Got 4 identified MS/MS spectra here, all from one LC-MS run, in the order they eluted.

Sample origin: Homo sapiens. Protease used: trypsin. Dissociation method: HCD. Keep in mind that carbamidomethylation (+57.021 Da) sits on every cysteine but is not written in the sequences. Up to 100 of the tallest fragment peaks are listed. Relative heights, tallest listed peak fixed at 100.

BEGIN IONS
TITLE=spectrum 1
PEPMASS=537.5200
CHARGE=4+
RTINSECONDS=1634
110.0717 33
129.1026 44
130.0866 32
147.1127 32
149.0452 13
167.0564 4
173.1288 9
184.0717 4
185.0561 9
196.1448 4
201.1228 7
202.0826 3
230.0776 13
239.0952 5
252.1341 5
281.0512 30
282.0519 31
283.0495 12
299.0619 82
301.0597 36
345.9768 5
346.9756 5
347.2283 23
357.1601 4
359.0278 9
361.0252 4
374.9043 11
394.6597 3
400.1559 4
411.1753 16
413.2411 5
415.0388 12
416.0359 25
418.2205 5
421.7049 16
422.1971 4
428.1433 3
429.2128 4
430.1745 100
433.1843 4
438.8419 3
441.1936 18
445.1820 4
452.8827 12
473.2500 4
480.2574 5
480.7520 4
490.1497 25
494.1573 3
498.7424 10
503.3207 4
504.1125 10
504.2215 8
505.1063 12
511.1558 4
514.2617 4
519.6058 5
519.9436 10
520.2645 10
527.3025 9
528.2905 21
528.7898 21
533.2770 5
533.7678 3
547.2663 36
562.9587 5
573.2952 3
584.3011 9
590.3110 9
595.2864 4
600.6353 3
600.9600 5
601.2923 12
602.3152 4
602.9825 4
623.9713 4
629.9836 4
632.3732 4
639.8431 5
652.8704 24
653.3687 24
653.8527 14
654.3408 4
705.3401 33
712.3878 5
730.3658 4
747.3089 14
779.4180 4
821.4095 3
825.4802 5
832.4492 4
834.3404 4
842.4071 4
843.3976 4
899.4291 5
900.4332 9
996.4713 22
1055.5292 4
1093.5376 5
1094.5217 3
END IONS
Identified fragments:
ion	m/z
y1-H2O	129.1026
y10++	547.2663
immonium H	110.0717
y6	705.3401
y1-NH3	130.0866
y1	147.1127
y3	347.2283
y9	996.4713
y7++	421.7049
b2	230.0776
y9++	498.7424
y5	590.3110
int PPGHD	504.2215
y17++++	480.2574
int PPG	252.1341
b16+++	600.9600
y8	899.4291
y10	1093.5376
y16+++	602.3152
int PMQ	357.1601
b15++	843.3976
y7	842.4071
y5-NH3	573.2952
a2	202.0826
Rank 1: NDLKRPMQAPPGHDQDSLK, 99%
Mods: none
Species: Homo sapiens

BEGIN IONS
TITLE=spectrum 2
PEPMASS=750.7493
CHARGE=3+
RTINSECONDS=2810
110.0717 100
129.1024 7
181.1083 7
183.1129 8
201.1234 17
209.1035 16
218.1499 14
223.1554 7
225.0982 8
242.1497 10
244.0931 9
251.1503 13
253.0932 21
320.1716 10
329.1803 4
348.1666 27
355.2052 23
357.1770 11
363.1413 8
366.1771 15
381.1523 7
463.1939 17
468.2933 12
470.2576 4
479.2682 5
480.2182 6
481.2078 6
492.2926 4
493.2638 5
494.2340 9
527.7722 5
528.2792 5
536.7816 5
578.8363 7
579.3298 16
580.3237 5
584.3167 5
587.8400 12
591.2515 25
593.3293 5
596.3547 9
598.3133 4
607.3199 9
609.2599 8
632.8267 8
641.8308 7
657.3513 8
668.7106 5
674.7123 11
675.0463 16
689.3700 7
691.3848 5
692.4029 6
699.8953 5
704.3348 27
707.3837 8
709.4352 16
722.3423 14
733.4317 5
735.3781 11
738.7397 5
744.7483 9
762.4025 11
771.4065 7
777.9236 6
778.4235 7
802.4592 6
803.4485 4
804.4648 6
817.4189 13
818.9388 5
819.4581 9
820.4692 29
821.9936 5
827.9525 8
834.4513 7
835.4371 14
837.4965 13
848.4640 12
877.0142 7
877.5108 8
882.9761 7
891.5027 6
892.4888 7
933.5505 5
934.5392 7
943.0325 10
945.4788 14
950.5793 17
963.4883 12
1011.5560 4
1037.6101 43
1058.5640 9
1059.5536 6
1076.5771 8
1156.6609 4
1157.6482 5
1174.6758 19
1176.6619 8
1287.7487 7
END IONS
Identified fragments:
ion	m/z
immonium H	110.0717
y9	1037.6101
y7-NH3	820.4692
b3-H2O	348.1666
b6-H2O	704.3348
b5-H2O	591.2515
y3	355.2052
int HD	253.0932
y10	1174.6758
y8	950.5793
a2	201.1234
b4-H2O	463.1939
int HA	209.1035
y6	709.4352
y17+++ isotope	675.0463
y5-NH3	579.3298
b3	366.1771
y2	218.1499
b7	835.4371
b6	722.3423
b8-H2O	945.4788
b7-H2O	817.4189
int LH	251.1503
y7	837.4965
y4	468.2933
b8	963.4883
y10++	587.8400
b13-H2O++	762.4025
y17+++	674.7123
int DQL	357.1770
int QL	242.1497
y16++	943.0325
y5	596.3547
int DQ	244.0931
int HDQL	494.2340
b10++	607.3199
b9-H2O	1058.5640
parent-H2O+++	744.7483
b12++	707.3837
y15-NH3++ isotope	877.5108
b5	609.2599
b9	1076.5771
int HS	225.0982
b14++	827.9525
int LH-CO	223.1554
y1-H2O	129.1024
b15-H2O++	882.9761
y10-H2O++	578.8363
int HA-CO	181.1083
y15-NH3++	877.0142
int HDQ	381.1523
y11	1287.7487
b13++	771.4065
b11-H2O++	641.8308
y16-NH3++	934.5392
b9-NH3	1059.5536
int VHDQ	480.2182
y6-NH3	692.4029
b4	481.2078
y10-NH3	1157.6482
y8-NH3	933.5505
y12-NH3++	699.8953
b14-H2O++	818.9388
int DQLL	470.2576
b10-H2O++	598.3133
y17++	1011.5560
int LQLH	492.2926
int SIQ	329.1803
y10-H2O	1156.6609
Rank 1: EVHDQLLQLHSIQLQLHAK, 99%
Mods: none
Species: Homo sapiens

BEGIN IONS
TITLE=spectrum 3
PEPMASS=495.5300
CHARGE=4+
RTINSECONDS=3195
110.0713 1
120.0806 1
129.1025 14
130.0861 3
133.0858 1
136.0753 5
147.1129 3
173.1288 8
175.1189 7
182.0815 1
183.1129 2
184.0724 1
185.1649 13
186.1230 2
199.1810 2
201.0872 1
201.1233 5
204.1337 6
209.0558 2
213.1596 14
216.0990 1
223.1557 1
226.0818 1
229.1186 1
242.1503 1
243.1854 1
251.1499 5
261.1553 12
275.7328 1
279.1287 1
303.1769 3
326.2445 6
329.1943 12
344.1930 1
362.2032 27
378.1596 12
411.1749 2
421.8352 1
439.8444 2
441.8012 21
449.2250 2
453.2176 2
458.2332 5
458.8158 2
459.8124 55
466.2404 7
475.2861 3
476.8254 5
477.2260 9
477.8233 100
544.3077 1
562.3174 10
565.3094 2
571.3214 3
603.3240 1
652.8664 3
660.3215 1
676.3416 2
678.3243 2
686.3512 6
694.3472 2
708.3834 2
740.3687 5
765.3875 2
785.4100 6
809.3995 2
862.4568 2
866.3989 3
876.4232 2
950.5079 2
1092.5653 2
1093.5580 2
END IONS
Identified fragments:
ion	m/z
y4	362.2032
b2	213.1596
y1-H2O	129.1025
a2	185.1649
y3	261.1553
y6	562.3174
b3	326.2445
y2	204.1337
y1-NH3	130.0861
y5	475.2861
y1	147.1129
b12++	652.8664
y2-H2O	186.1230
y6-H2O	544.3077
y4-H2O	344.1930
immonium H	110.0713
int TGG	216.0990
Rank 1: VLLLKEDHEGLGISITGGK, 90%
Mods: none
Species: Homo sapiens

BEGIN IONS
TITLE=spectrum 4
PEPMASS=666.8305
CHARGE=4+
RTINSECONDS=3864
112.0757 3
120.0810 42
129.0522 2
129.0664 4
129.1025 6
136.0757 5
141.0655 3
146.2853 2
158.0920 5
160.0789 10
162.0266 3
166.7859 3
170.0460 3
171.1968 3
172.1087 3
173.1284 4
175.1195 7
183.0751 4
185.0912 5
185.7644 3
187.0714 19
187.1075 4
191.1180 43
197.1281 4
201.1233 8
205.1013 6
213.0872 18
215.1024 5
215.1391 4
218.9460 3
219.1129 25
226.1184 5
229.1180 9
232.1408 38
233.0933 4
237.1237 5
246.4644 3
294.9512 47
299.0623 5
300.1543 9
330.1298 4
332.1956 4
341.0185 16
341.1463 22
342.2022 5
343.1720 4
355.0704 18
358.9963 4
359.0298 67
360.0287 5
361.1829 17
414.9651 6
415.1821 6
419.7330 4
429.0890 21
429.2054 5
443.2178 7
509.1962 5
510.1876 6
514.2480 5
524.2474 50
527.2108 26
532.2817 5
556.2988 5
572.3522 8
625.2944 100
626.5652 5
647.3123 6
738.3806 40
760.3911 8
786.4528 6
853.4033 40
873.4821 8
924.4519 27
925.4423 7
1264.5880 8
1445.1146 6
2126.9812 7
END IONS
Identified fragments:
ion	m/z
y5	625.2944
y4	524.2474
a2	191.1180
immonium F	120.0810
y7	853.4033
y6	738.3806
y2	232.1408
y8	924.4519
int PDQAD	527.2108
b2	219.1129
int PDQ	341.1463
int GE	187.0714
int DP	213.0872
y3	361.1829
int LGE	300.1543
int DL	229.1180
b8	873.4821
b7	760.3911
int DL-CO	201.1233
y11	1264.5880
int DVDL	443.2178
y1	175.1195
b6	647.3123
int GEID	415.1821
immonium Y	136.0757
y1-NH3	158.0920
b5	532.2817
int DLL	342.2022
int VD	215.1024
int DP-CO	185.0912
int IT	215.1391
int DVD	330.1298
int IT-H2O	197.1281
y3-H2O	343.1720
int VD-CO	187.1075
Rank 1: AFVDVDLLLGEIDPDQADITYEGR, 99%
Mods: none
Species: Homo sapiens